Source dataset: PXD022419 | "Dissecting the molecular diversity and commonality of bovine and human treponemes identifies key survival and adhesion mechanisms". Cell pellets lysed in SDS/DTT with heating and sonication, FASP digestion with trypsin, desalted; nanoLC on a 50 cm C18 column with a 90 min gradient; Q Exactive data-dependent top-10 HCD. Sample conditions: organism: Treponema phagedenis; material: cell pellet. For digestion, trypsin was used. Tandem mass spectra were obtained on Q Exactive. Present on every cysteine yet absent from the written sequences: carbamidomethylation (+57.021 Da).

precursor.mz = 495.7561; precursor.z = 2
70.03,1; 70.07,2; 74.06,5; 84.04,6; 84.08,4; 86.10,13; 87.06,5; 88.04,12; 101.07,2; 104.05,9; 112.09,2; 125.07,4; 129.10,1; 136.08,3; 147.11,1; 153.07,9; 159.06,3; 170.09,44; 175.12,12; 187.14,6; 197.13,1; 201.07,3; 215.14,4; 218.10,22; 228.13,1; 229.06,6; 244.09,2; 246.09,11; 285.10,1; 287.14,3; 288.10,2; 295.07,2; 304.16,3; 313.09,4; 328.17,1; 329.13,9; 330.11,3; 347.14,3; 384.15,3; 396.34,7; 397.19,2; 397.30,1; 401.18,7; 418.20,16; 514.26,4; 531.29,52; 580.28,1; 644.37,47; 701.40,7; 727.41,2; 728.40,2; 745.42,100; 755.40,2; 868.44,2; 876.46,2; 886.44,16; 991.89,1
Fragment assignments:
  175.12 y_1
  304.16 y_2
  418.20 y_3
  531.29 y_4
  644.37 y_5
  745.42 y_6
  876.46 y_7
  246.09 b_2
  347.14 b_3
  287.14 y_2-NH3
  401.18 y_3-NH3
  514.26 y_4-NH3
  727.41 y_6-H2O
  728.40 y_6-NH3
  229.06 b_2-NH3
  329.13 b_3-H2O
  330.11 b_3-NH3
  87.06 a_1
  218.10 a_2
  187.14 int TI-CO
  197.13 int TI-H2O
  215.14 int TI
  228.13 int LN
  244.09 int NE
  74.06 imm T
  84.04 imm E-H2O
  86.10 imm L/I
  104.05 imm M
  112.09 imm R-NH3
Proposed sequence: NMTILNER (confidence 0.99)
PTMs: none | Molecular formula: C40H71N13O14S | Intensity explained: 72% | Stretches of unproven order: none